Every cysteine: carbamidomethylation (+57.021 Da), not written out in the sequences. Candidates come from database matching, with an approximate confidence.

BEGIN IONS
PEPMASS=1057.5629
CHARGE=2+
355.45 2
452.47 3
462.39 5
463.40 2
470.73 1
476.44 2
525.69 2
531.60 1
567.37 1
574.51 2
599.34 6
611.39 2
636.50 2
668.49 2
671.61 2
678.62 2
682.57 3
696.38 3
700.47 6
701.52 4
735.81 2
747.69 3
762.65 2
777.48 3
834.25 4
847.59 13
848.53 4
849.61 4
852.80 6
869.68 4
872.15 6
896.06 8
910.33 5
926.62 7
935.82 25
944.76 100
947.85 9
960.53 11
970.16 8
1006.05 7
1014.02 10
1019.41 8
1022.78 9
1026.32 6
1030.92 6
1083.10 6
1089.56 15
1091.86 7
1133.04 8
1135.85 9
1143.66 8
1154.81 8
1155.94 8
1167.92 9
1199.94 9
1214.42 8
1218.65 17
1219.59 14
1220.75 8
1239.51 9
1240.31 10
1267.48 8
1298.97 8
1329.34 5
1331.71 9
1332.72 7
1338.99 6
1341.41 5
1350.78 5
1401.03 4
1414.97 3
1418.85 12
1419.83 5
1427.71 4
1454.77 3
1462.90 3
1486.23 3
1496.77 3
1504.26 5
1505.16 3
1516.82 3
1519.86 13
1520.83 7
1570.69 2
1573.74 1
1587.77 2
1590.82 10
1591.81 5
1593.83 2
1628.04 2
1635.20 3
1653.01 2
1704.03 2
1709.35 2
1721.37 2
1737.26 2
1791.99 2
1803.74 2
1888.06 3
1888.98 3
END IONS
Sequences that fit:
#1 LLPSLATSLEEIFTHWEK (99%)
Molecular formula: C99H152N22O29
Calculated mass: 2113.1096 Da
Share of listed intensity explained: 52%
Cleavages seen: 13 of 17
Annotation: y16^2 (944.76) | y16-H2O^2 (935.82) | y9 (1218.65) | y8 (1089.56) | y9+i (1219.59) | y6 (847.59) | y12 (1519.86) | y11 (1418.85) | y7 (960.53) | y13 (1590.82) | y10 (1331.71) | b11 (1154.81) | y15^2 (896.06) | b11+i (1155.94) | y12+i (1520.83) | y10+i (1332.72) | y5 (700.47) | y4 (599.34) | y13+i (1591.81) | y11+i (1419.83) | y3 (462.39) | y6+i (848.53) | y5+i (701.52) | b13 (1414.97) | b7 (696.38) | y16 (1888.06) | y16+i (1888.98) | b7-H2O (678.62) | a7 (668.49) | y3+i (463.40) | b15 (1653.01)

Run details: Source organism: Gallus gallus. Proteins were subjected to digestion with trypsin. Spectra from LTQ Orbitrap Velos. Fragment masses are of low resolution, good to about 0.5 m/z.